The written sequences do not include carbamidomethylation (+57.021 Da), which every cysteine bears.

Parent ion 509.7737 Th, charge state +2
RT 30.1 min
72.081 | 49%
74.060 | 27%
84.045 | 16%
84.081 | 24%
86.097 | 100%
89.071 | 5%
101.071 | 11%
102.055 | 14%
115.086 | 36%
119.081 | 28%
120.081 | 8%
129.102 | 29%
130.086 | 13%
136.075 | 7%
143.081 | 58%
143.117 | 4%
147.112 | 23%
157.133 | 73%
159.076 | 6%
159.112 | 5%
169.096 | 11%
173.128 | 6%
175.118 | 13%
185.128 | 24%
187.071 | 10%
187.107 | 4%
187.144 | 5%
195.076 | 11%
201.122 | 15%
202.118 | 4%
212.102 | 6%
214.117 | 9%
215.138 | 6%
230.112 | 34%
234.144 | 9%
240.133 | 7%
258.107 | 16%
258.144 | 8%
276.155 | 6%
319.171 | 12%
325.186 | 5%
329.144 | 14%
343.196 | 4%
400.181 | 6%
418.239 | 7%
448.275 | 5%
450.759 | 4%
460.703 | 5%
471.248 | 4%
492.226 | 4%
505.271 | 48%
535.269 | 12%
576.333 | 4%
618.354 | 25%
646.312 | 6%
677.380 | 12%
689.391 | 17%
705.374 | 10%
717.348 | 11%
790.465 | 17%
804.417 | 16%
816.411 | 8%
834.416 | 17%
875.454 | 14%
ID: AIEGIGTTEK
Chance of being right: 0.90
Formula: C43H75N11O17; Bonds covered: 5 of 9; Neutral mass: 1017.533 Da; Order not fixed by the main ion series: A1-I2, G4-I5, G6-T8
Labelled peaks: imm T at 74.06; imm E-H2O at 84.05; imm K-NH3 at 84.08; imm L/I at 86.10; imm E at 102.06; y(1)-H2O+ at 129.10; y(1)-NH3+ at 130.09; y(1)+ at 147.11; a(2)+ at 157.13; b(2)+ at 185.13; y(2)-H2O+ at 258.14; y(2)+ at 276.16; y(5)+ at 535.27; y(7)+ at 705.37; y(8)-H2O+ at 816.41; y(8)+ at 834.42
Looks chimeric with: AAADAISVGSR (2+), giving b(2)+ at 143.08; y(1)+ at 175.12; b(3)+ at 214.12; y(3)+ at 319.17; b(4)+ at 329.14; b(5)+ at 400.18; y(4)+ at 418.24; y(5)+ at 505.27; y(6)+ at 618.35; y(7)+ at 689.39; y(8)+ at 804.42; y(9)+ at 875.45

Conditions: organism=Sparus aurata. Sample details: material: skin mucus; treatment: hypoxia. The digesting enzyme was trypsin. The instrument used was Q Exactive.